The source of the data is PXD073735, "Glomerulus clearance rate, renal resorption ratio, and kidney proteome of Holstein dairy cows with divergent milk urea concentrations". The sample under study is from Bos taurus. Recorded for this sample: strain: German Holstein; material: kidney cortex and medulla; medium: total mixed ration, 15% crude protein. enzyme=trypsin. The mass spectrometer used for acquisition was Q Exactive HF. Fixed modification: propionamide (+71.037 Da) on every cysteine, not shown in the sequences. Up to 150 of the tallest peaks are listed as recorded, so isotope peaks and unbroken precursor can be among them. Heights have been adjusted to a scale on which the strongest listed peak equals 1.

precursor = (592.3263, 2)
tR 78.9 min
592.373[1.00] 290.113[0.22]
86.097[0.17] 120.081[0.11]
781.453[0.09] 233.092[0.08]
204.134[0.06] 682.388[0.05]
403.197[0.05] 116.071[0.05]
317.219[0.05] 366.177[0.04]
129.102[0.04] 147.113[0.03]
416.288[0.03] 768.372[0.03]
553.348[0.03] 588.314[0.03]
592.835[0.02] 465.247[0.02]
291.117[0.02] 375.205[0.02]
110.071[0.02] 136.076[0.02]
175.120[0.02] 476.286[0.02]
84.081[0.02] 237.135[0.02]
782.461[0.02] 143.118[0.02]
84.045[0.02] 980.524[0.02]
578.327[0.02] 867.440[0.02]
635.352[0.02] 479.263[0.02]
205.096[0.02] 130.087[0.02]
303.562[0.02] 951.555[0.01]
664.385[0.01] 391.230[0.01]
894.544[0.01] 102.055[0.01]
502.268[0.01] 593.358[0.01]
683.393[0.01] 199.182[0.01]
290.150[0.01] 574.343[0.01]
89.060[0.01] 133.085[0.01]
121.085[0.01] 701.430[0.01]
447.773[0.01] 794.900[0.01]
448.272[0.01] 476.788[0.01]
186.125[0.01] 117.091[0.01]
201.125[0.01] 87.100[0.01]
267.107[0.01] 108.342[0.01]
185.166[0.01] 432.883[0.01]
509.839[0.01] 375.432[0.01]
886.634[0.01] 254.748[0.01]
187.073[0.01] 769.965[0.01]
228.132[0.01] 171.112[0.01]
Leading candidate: (+27.99)-GFGLVEHVLGK, strong, 85%
Molecular formula: C55H86N14O15
Monoisotopic mass: 1182.6397 Da
Mass error: -1.4 ppm
Share of listed intensity explained: 53%
Cleavages seen: 9 of 10
Species: Bos taurus
Precursor neutral mass: 1182.638 Da
Interpreted peaks:
84.045,imm(E-H2O)
84.081,imm(K-NH3)
86.097,imm(L/I)
87.100,imm(L/I) isotope
102.055,imm(E)
110.071,imm(H)
120.081,imm(F)
121.085,imm(F) isotope
129.102,y1-H2O
130.087,y1-NH3
143.118,internal GL-CO
147.113,y1
171.112,internal GL
186.125,y2-H2O
204.134,y2
205.096,a2
233.092,b2
237.135,internal HV
267.107,internal EH
290.113,b3
291.117,b3 isotope
317.219,y3
366.177,internal VEH
375.205,a4
391.230,y7++
403.197,b4
416.288,y4
447.773,y8++
448.272,y8++ isotope
465.247,internal VEHV
476.286,y9++
476.788,y9++ isotope
479.263,internal LVEH
502.268,b5
553.348,y5
664.385,y6-H2O
682.388,y6
683.393,y6 isotope
768.372,b7
781.453,y7
782.461,y7 isotope
867.440,b8
894.544,y8
951.555,y9
980.524,b9